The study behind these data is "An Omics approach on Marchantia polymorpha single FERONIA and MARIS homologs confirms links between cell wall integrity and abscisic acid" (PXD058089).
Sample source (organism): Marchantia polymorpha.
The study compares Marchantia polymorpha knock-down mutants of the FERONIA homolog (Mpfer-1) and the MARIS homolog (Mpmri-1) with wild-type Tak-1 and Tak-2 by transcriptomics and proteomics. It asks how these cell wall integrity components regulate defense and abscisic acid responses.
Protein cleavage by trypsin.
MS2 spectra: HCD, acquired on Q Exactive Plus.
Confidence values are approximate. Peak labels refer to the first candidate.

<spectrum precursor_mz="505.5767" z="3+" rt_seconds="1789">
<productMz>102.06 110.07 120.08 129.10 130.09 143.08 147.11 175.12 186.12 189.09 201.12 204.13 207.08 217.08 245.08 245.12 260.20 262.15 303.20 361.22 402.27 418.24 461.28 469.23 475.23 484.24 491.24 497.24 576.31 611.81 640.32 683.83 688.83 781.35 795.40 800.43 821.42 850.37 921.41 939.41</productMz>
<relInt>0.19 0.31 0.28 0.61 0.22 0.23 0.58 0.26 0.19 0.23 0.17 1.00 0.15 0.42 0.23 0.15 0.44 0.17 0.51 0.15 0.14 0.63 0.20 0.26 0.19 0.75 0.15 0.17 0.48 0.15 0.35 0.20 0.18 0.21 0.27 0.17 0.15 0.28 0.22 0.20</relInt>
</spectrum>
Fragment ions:
175.12	y1
262.15	y2
361.22	y3
418.24	y4
576.31	y6
245.08	b2
781.35	b8
939.41	b10
245.12	y2-NH3
850.37	b9-H2O
921.41	b10-H2O
217.08	a2
102.06	imm(E)
110.07	imm(H)
Top candidate: DEGIHATGSAASGVSR [good]
Chemical formula: C60H99N21O25
Monoisotopic mass: 1513.7121 Da
Share of listed intensity explained: 33%
Cleavages seen: 7 of 15
Precursor neutral mass: 1513.708 Da